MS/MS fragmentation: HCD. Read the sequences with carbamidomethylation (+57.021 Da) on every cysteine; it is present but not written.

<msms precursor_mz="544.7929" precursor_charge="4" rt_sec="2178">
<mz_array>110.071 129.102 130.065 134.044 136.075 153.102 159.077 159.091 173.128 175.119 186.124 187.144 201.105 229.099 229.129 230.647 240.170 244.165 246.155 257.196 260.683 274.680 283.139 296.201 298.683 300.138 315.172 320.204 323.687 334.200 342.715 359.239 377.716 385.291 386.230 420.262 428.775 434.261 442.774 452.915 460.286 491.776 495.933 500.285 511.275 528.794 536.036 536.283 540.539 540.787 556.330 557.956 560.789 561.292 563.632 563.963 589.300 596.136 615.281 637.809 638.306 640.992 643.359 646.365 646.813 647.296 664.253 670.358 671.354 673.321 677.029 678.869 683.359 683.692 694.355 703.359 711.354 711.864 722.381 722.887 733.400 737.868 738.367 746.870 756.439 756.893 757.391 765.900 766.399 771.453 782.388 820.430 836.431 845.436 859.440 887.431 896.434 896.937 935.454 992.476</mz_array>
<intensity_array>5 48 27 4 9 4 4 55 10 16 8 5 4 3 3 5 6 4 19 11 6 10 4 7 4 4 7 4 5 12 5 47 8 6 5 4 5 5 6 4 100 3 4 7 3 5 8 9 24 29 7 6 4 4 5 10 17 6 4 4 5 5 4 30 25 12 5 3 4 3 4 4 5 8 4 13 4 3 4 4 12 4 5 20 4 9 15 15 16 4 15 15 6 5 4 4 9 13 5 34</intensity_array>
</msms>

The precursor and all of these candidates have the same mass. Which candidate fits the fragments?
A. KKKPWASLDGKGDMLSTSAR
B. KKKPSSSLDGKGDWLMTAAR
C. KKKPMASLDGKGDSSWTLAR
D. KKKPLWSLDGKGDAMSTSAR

Answer C: KKKPMASLDGKGDSSWTLAR. For the b and y ions, the match counts are 7 for A, 9 for B, 32 for C and 7 for D.

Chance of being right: 0.99
Peaks accounted for:
129.102	b2^2+
159.077	internal AS
159.091	imm. W
175.119	y1
186.124	internal GK
201.105	internal PM-CO
229.099	internal PM
229.129	y2-NH3
230.647	y4^2+
240.170	b2-NH3
246.155	y2
257.196	b2
298.683	b5-NH3^2+
300.138	internal PMA
315.172	y5-NH3^2+
323.687	y5^2+
334.200	b6-NH3^2+
342.715	b6^2+
359.239	y3
377.716	b7-NH3^2+
385.291	b3
386.230	b7^2+
434.261	b8-NH3^2+
442.774	b8^2+
452.915	b13^3+
460.286	y4
491.776	b9-NH3^2+
500.285	b9^2+
528.794	b10^2+
540.539	prec-NH3^4+
540.787	prec-NH3^4+ iso1
560.789	y10^2+
561.292	y10^2+ iso1
589.300	y11^2+
615.281	internal PMASLD
637.809	y12-H2O^2+
638.306	y12-NH3^2+
646.365	y5
646.813	y12^2+
670.358	b13-NH3^2+
678.869	b13^2+
683.359	y19^3+
683.692	y19^3+ iso1
694.355	y13-H2O^2+
703.359	y13^2+
722.381	b14^2+
722.887	b14^2+ iso1
733.400	y6
737.868	y14-H2O^2+
738.367	y14-H2O^2+ iso1
746.870	y14^2+
756.893	b15-H2O^2+
757.391	b15-NH3^2+
765.900	b15^2+
766.399	b15^2+ iso1
771.453	b7
782.388	y15^2+
820.430	y7
887.431	y17-H2O^2+
896.434	y17^2+
896.937	y17^2+ iso1
935.454	y8
992.476	y9